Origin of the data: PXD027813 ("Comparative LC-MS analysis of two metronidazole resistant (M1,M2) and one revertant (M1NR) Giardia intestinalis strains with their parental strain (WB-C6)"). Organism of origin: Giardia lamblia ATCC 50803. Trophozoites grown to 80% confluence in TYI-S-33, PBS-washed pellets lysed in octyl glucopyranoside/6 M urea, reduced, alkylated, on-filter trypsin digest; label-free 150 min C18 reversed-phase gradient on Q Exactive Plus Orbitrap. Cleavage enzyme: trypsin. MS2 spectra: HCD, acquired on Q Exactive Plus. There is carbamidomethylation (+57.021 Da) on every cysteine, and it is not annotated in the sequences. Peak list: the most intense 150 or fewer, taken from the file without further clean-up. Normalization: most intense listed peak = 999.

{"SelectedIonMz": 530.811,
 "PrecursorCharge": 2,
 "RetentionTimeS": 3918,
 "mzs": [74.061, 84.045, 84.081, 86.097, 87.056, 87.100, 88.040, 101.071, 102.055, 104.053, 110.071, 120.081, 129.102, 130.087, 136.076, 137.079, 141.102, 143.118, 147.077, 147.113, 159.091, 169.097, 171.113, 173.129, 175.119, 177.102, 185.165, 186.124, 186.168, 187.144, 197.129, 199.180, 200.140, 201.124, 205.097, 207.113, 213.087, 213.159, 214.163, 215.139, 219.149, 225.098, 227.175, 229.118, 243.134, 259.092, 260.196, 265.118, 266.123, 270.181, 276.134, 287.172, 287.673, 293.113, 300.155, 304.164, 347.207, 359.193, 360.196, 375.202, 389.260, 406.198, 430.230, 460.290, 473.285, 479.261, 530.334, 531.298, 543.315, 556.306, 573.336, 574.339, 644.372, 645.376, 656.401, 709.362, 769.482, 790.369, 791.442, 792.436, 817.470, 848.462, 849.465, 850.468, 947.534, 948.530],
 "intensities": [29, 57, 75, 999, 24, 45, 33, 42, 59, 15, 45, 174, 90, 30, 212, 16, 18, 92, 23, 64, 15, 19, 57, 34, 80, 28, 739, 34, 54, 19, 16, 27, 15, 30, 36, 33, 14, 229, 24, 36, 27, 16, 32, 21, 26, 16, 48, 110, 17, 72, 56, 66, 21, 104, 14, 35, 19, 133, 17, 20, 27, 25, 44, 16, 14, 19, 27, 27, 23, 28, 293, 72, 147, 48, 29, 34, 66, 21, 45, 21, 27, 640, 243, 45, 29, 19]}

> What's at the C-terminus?
Arginine (R)

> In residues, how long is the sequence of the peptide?
Residues: 10.

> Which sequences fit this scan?
LVGFAPLTSR
Confidence: near certain, 99%

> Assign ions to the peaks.
86.097 is immonium L/I; 185.165 is a2; 848.462 is y8; 573.336 is y5; 849.465 is y8 13C; 213.159 is b2; 120.081 is immonium F; 644.372 is y6; 175.119 is y1; 574.339 is y5 13C; 270.181 is b3; 287.172 is y5^2; 276.134 is int GFA; 186.168 is a2 13C; 645.376 is y6 13C; 850.468 is y8 13C2; 87.100 is immonium L/I 13C; 791.442 is y7; 205.097 is int GF; 215.139 is int LT; 304.164 is int VGF; 947.534 is y9; 74.061 is immonium T; 177.102 is int GF-CO; 556.306 is y5-NH3; 214.163 is b2 13C; 287.673 is y5^2 13C; 375.202 is int VGFA; 169.097 is int AP; 187.144 is int LT-CO; 948.530 is y9 13C; 141.102 is int AP-CO; 197.129 is int LT-H2O

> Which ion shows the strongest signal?
m/z 86.097 is due to immonium L/I, that is, the immonium ion of leucine or isoleucine.

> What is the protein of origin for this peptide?
Tubulin beta chain (P05304, Giardia intestinalis), residues 267 to 276 (other genes whose proteins hold it: 3).